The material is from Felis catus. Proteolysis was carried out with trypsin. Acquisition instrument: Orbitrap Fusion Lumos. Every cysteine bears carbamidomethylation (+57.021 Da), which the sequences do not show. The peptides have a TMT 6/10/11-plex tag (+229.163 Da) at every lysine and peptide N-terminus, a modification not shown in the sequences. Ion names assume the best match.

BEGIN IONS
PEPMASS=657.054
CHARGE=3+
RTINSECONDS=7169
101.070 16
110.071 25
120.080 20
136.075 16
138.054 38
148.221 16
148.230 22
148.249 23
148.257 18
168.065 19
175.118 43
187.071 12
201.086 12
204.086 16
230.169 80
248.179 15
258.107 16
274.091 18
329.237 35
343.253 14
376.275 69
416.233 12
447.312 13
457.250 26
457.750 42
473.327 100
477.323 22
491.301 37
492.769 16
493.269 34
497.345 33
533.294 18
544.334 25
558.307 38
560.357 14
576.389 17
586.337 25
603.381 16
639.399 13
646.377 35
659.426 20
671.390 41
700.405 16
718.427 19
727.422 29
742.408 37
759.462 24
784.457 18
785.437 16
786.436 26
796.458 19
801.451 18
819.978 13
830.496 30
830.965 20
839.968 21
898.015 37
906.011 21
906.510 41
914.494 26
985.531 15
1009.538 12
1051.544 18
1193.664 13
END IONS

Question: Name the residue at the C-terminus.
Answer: R, arginine.

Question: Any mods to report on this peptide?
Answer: Modifications to report: none.

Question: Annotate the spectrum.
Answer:
ion	m/z
y1 +R	175.118
y6	742.408
y13++	784.457
y14++ +A	819.978
b3 +TAM	533.294
b4 +L	646.377
b5 +L	759.462
b6 +A	830.496
b11++	727.422
b14++ +LVE	898.015
y8-NH3	1009.538
y10-NH3	1193.664
b11-H2O++	718.427
imm. Q	101.070
cleaved tag	230.169

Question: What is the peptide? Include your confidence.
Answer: TAMLLALQRPELVER
Assignment confidence: very strong, 99%